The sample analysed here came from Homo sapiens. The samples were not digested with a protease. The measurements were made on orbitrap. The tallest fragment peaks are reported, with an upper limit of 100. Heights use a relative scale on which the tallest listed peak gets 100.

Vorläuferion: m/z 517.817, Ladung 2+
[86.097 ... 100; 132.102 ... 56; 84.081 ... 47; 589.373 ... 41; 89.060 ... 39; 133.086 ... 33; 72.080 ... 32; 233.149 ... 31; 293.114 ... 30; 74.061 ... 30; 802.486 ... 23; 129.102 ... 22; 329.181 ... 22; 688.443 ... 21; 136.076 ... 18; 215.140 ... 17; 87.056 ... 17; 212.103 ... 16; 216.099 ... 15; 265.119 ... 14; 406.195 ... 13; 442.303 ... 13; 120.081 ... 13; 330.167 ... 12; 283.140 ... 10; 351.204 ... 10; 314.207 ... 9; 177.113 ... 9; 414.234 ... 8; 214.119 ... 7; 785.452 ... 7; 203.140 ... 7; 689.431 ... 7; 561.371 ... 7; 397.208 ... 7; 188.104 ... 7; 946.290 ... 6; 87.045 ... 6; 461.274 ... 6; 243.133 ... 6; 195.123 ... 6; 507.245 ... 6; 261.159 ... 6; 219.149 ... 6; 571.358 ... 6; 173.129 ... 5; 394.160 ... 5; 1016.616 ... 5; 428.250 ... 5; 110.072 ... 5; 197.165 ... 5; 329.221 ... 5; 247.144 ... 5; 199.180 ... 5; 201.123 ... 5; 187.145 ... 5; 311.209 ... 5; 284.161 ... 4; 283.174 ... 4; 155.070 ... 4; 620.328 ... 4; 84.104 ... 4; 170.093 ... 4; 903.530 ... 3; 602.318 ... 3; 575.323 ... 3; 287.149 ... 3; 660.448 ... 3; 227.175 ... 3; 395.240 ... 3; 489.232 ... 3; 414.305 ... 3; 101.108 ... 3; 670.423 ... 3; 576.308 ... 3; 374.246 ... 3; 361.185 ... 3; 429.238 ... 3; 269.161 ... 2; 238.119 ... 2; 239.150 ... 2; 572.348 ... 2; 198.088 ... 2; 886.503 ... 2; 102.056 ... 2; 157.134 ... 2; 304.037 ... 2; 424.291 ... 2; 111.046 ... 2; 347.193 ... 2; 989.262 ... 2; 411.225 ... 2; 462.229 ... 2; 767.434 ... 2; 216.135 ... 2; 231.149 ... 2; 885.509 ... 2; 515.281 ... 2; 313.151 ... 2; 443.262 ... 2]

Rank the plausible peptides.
{"KSLLFVNTL": "high, 99%"}

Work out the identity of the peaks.
72.080 = imm(V) | 74.061 = imm(T) | 84.081 = imm(K-NH3) | 86.097 = imm(L/I) | 87.056 = imm(N) | 101.108 = a1 | 120.081 = imm(F) | 132.102 = y1 | 173.129 = internal SL-CO | 188.104 = internal NT-CO | 198.088 = internal NT-H2O | 199.180 = internal LL-CO | 201.123 = internal SL | 214.119 = internal VN | 215.140 = y2-H2O | 216.099 = internal NT | 216.135 = b2 | 219.149 = internal FV-CO | 227.175 = internal LL | 233.149 = y2 | 247.144 = internal FV | 261.159 = internal LF | 311.209 = b3-H2O | 314.207 = internal SLL | 329.181 = y3-H2O | 329.221 = b3 | 330.167 = y3-NH3 | 347.193 = y3 | 361.185 = internal FVN | 374.246 = internal LLF | 414.305 = a4 | 424.291 = b4-H2O | 428.250 = y4-H2O | 429.238 = y4-NH3 | 442.303 = b4 | 443.262 = b8-H2O^2+ | 461.274 = internal SLLF | 571.358 = b5-H2O | 572.348 = b5-NH3 | 575.323 = y5-H2O | 576.308 = y5-NH3 | 589.373 = b5 | 660.448 = a6 | 670.423 = b6-H2O | 688.443 = b6 | 785.452 = b7-NH3 | 802.486 = b7 | 886.503 = b8-NH3 | 903.530 = b8

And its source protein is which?
Probable ATP-dependent RNA helicase DDX56 (DDX56, Q9NY93), residues 260 to 268.